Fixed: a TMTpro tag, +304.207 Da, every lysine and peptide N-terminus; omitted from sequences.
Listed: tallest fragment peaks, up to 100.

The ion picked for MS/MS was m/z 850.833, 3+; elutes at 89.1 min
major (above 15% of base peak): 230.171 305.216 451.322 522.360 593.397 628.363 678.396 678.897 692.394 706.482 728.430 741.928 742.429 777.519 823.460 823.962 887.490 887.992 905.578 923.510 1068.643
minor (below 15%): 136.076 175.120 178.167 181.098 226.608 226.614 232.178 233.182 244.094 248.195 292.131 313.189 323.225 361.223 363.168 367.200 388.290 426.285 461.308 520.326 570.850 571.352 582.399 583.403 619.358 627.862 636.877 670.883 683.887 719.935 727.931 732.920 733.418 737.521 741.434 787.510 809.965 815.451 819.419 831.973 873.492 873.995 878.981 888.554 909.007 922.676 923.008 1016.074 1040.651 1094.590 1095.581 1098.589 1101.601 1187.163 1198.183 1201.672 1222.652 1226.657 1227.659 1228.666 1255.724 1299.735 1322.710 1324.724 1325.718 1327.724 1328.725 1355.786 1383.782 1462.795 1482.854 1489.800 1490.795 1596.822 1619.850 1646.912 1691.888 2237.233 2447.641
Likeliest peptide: KNSTTDQVYQAIAAK (99%)
Mods: only the fixed ones
Molecular formula: C94[13C]21H191N23[15N]6O34
Explained intensity: 73%
Bond coverage: 13 of 14
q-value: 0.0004
Source protein: Sorting nexin-27 (Snx27, Q3UHD6)
Protein positions: 291-305
Protein's organism: Mus musculus
Peak annotations: 692.394: b7++ | 593.397: y3 | 628.363: b6++ | 522.360: y2 | 451.322: y1 | 742.429: b8++ 13C | 741.928: b8++ | 706.482: y4 | 777.519: y5 | 823.962: b9++ 13C | 887.992: b10++ 13C | 823.460: b9++ | 887.490: b10++ | 923.510: b11++ 13C | 305.216: intact tag | 905.578: y6 | 1068.643: y7 | 292.131: YQ internal | 1255.724: b6 | 136.076: imm. Y | 923.008: b11++ | 888.554: y6-NH3 | 1383.782: b7 | 737.521: b1 | 363.168: YQA internal | 520.326: b4++ | 571.352: b5++ 13C | 1482.854: b8 | 733.418: b8-NH3++ | 570.850: b5++ | 878.981: b10-NH3++ | 426.285: b2++ | 732.920: b8-H2O++ | 313.189: QAI internal | 619.358: b6-H2O++ | 1355.786: a7 | 683.887: b7-NH3++ | 244.094: DQ internal

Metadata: The sample was sourced from Mus musculus. Conditions of this sample: run type: fraction series; material: cerebellum; fraction: 20. Cleaved with trypsin. Instrument and fragmentation method: Orbitrap Exploris 480, HCD.